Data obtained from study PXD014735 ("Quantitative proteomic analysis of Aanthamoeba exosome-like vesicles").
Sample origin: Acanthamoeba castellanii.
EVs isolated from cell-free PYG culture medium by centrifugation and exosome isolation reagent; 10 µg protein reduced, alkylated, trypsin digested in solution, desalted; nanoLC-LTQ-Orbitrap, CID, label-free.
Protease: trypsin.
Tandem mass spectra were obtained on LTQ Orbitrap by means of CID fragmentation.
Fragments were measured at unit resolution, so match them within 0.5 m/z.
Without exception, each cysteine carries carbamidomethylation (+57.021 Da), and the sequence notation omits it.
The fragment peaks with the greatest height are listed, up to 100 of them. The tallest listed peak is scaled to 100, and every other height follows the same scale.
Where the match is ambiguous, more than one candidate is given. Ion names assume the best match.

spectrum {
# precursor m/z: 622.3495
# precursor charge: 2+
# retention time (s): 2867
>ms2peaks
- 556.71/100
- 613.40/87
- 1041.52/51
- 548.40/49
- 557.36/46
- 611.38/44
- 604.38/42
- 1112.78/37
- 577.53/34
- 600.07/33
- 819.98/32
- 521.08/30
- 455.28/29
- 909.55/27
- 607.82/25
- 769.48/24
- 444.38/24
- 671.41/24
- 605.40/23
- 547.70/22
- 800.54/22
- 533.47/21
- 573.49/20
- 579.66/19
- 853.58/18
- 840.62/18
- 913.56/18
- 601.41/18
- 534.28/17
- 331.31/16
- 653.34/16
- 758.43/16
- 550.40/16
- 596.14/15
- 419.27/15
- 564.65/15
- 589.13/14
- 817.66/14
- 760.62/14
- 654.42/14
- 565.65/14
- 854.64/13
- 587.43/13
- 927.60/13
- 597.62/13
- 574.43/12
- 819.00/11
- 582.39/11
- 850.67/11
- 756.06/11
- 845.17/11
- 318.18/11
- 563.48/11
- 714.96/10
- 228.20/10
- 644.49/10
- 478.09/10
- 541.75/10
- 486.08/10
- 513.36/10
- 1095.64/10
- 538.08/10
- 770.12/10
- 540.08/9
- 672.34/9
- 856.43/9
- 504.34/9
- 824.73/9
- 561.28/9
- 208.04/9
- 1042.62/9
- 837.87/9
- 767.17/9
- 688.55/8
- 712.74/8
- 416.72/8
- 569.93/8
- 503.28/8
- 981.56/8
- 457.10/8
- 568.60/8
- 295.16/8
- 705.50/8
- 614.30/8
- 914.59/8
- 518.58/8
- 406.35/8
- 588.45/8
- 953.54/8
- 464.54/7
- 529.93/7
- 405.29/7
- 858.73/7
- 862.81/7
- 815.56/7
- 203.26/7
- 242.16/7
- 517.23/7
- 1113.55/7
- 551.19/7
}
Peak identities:
- 203.26: y2
- 331.31: y3
- 444.38: y4
- 573.49: y5
- 582.39: b6-18
- 613.40: parent-18(2+)
- 644.49: y6
- 671.41: b7
- 672.34: b7 isotope
- 758.43: y7
- 800.54: b8
- 913.56: b9
- 914.59: b9 isotope
- 1041.52: b10
- 1042.62: b10 isotope
- 1095.64: b11-17
- 1112.78: b11
Likeliest peptide: LLTSANAEIQAL, very strong, 99%
Formula: C54H94N14O19; Theoretical neutral mass: 1242.6820 Da; Intensity explained: 23%; Backbone bonds with an ion: 7 of 11; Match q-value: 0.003; Source protein: Vacuolar protein 8 (ACA1_275830, L8GQE7); Organism: Acanthamoeba castellanii; Observed mass: 1242.684 Da; Peptide ends: one end was not made by the enzyme